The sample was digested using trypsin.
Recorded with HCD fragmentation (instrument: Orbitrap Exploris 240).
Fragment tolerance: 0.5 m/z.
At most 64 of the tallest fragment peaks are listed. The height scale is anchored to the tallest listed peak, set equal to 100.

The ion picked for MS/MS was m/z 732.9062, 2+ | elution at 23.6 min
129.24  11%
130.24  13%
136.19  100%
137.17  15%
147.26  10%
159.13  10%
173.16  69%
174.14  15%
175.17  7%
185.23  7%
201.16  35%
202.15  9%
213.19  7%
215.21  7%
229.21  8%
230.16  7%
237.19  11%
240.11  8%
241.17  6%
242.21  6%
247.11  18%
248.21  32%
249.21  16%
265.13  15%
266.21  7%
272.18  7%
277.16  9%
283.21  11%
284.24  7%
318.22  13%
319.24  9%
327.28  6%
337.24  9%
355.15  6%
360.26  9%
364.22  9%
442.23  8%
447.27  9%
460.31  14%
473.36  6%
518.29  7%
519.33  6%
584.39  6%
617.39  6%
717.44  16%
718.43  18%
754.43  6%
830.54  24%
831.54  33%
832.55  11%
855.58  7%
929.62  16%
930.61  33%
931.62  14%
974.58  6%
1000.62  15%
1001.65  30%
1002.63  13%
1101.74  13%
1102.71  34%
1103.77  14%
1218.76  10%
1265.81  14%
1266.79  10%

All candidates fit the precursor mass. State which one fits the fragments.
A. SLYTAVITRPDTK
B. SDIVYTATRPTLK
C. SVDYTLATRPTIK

Answer: A, SLYTAVITRPDTK.

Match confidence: 99%
Peak annotations: 129.24 = y1-H2O, 130.24 = y1-NH3, 136.19 = imm. Y, 147.26 = y1, 173.16 = a2, 201.16 = b2, 248.21 = y2, 364.22 = b3, 442.23 = y4-H2O, 447.27 = b4-H2O, 460.31 = y4, 518.29 = b5-H2O, 617.39 = b6-H2O, 717.44 = y6, 830.54 = y7, 831.54 = b8-H2O, 832.55 = b8-H2O isotope, 929.62 = y8, 1000.62 = y9, 1101.74 = y10, 1102.71 = b10, 1103.77 = b10 isotope